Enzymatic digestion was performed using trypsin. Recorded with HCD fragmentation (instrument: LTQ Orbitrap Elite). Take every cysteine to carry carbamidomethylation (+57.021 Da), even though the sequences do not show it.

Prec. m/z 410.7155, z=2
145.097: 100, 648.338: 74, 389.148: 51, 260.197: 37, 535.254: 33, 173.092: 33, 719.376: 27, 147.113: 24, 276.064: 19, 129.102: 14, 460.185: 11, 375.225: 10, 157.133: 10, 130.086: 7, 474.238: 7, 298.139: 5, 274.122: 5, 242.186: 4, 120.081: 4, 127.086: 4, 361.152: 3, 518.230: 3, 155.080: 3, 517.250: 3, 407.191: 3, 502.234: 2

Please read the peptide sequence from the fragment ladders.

Precursor m/z 410.7155, charge 2+, neutral mass 819.416 Da.

Here is the y series, read from the C-terminus and starting from water plus a proton (19.018):
y1 147.113: +128.095 = K
y2 260.197: +113.084 = L/I
y3 375.225: +115.028 = D
y4 535.254: +160.029 = C(+57.02)
y5 648.338: +113.084 = L/I
y6 719.376: +71.038 = A
Mass difference, last y ion to MH+: 101.05 = T

The peptide that matches is TALCDIK, with a calculated mass of 819.416 Da. The mass differences alone cannot distinguish L from I.

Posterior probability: 0.99
Ions assigned: 129.102 -> y1-H2O | 130.086 -> y1-NH3 | 145.097 -> a2 | 147.113 -> y1 | 155.080 -> b2-H2O | 173.092 -> b2 | 242.186 -> y2-H2O | 260.197 -> y2 | 274.122 -> int(LC) | 276.064 -> int(CD) | 375.225 -> y3 | 389.148 -> int(LCD) | 460.185 -> int(ALCD) | 502.234 -> int(LCDI) | 518.230 -> y4-NH3 | 535.254 -> y4 | 648.338 -> y5 | 719.376 -> y6